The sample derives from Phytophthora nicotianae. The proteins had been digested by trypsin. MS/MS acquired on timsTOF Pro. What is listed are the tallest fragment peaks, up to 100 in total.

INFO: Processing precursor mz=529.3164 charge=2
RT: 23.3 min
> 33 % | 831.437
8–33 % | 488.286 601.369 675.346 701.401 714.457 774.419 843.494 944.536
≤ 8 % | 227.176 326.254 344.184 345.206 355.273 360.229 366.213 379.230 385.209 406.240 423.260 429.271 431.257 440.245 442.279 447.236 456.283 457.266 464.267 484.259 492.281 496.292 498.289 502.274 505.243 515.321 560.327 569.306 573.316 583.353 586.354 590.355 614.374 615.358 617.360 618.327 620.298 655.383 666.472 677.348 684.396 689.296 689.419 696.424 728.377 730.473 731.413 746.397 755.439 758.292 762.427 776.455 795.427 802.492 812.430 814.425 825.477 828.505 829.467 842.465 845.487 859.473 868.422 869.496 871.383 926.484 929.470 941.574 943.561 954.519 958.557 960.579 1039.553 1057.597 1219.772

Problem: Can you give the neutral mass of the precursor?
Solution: First m/z − 1.00728, then × 2: 1056.618 Da.

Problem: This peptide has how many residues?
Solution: It has 11 residues.

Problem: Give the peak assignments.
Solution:
344.184,b3
360.229,y4
429.271,a4
431.257,y5
457.266,b4
464.267,y10-NH3^2
488.286,y6
601.369,y7
714.457,y8
825.477,y9-H2O
843.494,y9
944.536,y10

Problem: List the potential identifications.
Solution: LTEIIGAVGGK (prob. 99%)

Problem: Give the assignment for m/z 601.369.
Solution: The m/z 601.369 peak is y7, meaning the last 7 residues (IGAVGGK), charge 1+.

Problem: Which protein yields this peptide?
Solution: Argininosuccinate lyase (L917_00033, W2M4L4), residues 119 to 129; the same sequence is also encoded elsewhere (other genes: 3).

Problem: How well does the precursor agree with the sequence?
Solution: The calculated m/z equals 529.3162; accordingly, the error equals +0.3 ppm.

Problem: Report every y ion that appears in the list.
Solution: y4, y5, y6, y7, y8, y9 and y10.